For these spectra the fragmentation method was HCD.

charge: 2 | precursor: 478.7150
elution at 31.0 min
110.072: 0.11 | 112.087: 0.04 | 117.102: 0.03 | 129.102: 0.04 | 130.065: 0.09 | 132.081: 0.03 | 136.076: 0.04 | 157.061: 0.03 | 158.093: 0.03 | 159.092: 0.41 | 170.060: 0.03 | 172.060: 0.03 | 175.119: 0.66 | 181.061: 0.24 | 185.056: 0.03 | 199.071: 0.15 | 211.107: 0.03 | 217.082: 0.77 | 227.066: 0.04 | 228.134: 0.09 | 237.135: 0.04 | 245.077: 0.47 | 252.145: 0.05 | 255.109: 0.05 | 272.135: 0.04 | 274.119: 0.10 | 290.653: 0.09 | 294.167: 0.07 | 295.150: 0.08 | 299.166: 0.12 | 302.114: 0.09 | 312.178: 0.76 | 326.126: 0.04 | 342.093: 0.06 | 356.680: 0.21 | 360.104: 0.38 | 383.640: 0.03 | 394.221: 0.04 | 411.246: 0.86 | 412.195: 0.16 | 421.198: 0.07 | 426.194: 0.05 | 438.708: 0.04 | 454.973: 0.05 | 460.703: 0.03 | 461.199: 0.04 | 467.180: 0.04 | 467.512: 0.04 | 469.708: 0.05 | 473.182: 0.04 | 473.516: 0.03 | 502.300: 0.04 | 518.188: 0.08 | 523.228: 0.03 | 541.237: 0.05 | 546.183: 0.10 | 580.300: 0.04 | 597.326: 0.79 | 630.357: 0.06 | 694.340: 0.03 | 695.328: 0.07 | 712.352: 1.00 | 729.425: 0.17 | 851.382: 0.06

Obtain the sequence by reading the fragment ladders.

A neutral mass of 955.415 Da follows from the precursor at m/z 478.7150 with charge 2+.

Reading from the C-terminal end, the y series starts at water plus a proton (19.018):
y1 175.119: +156.101 = R
y2 312.178: +137.059 = H
y3 411.246: +99.068 = V
y4 597.326: +186.080 = W
y5 712.352: +115.026 = D
Final y -> MH+: 244.07 = perhaps D + E, or M(+15.99) + P (order unknown)

b series from the N-terminal end, starting value H+ (1.007):
b2 245.077: +244.070 = perhaps D + E, or M(+15.99) + P (order unknown)
b3 360.104: +115.027 = D
b4 546.183: +186.079 = W
End of the b ladder to MH+ - H2O: 392.23 = an unread stretch

Result: [244.070]DWVHR, incomplete where a mass is shown.

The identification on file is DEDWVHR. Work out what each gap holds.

244.070 Da is DE, whose residues add up to 244.070.
Peptide mass: 955.415 Da (calculated).

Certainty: 99%
Peak labels:
712.35: y5+
411.25: y3+
597.33: y4+
217.08: a2+
312.18: y2+
175.12: y1+
245.08: b2+
159.09: W immonium
360.10: b3+
356.68: y5++
412.20: y6-H2O++
299.17: y4++
110.07: H immonium
274.12: internal-DW-CO
546.18: b4+
302.11: internal-DW
290.65: y4-NH3++
518.19: a4+
295.15: y2-NH3+
421.20: y6++
294.17: y2-H2O+
695.33: y5-NH3+
342.09: b3-H2O+
469.71: prec-H2O++
237.14: internal-VH
580.30: y4-NH3+
227.07: b2-H2O+
112.09: R-NH3 immonium
394.22: y3-NH3+
158.09: y1-NH3+
694.34: y5-H2O+